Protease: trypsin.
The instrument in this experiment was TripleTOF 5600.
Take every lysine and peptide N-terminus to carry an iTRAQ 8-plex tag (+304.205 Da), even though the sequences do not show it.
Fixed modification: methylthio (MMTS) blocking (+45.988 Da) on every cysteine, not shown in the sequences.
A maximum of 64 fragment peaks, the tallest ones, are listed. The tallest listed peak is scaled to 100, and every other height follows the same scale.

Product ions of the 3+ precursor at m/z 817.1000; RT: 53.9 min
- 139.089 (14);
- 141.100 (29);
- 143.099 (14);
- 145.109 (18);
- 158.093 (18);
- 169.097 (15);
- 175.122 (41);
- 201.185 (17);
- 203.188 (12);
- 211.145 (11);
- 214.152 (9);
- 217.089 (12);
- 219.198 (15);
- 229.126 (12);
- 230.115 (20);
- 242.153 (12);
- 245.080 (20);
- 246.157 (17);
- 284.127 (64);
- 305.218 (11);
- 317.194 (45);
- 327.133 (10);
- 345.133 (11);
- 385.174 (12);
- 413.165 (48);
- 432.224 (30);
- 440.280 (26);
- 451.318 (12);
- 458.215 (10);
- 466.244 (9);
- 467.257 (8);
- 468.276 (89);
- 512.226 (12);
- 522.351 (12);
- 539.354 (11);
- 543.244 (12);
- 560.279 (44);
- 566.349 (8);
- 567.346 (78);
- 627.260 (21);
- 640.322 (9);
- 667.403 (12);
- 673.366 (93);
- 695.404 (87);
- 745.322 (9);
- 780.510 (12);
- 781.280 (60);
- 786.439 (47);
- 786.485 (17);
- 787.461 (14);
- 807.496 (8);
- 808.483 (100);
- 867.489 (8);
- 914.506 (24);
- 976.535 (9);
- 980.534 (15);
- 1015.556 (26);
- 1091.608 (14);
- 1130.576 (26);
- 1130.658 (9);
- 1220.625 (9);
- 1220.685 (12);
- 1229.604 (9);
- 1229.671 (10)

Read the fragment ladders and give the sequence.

The precursor has m/z 817.1000 and charge 3+, which gives a neutral mass of 2448.278 Da.

Take water plus a proton (19.018) as the start and read the y series from the C-terminus:
y1 175.122: +156.104 = R
y2 246.157: +71.035 = A
y3 317.194: +71.037 = A
y4 432.224: +115.030 = D
y5 560.279: +128.055 = Q
y6 673.366: +113.087 = L/I
y7 786.439: +113.073 = L/I
y8 914.506: +128.067 = Q
y9 1015.556: +101.050 = T
y10 1130.576: +115.020 = D
Step from the final y ion to the whole peptide (MH+): 1318.71 = an unresolved gap

Starting from a proton (1.007), the b series reads from the N-terminus:
b1 468.276: +467.269 = Y with the terminal +304.21
b2 567.346: +99.070 = V
b3 695.404: +128.058 = Q
b4 808.483: +113.079 = L/I
b? 1091.608: +283.125 = a mass that would fit P + W

Between the cleavages of b 1091.608 and y 1130.576, by the precursor mass: 228.11 = a mass that would fit D + L/I, or E + V, or M + P

So far the sequence reads YVQL[gap 283.125][gap 228.11]DTQLLQDAAR, with masses in place of the unread parts. Read L as L or I.

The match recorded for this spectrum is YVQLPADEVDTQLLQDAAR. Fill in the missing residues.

Gap 283.125 -> PAD (283.117)
Gap 228.11 -> EV (228.111)
The whole peptide comes to 2448.280 Da, against 2448.278 measured.

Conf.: very strong
Marked peaks: {"y1-NH3+": 158.09, "internal PA": 169.10, "y1+": 175.12, "internal LP": 211.15, "y2-NH3+": 229.13, "internal TQ": 230.12, "y2+": 246.16, "internal PAD": 284.13, "y3+": 317.19, "internal PADE": 413.17, "y4+": 432.22, "a1+": 440.28, "b1+": 468.28, "a2+": 539.35, "y5-NH3+": 543.24, "y5+": 560.28, "b2+": 567.35, "internal PADEVD": 627.26, "a3+": 667.40, "y6+": 673.37, "b3+": 695.40, "y7+": 786.44, "b4+": 808.48, "y8+": 914.51, "y9+": 1015.56, "b7+": 1091.61, "y10+": 1130.58, "y11+": 1229.67}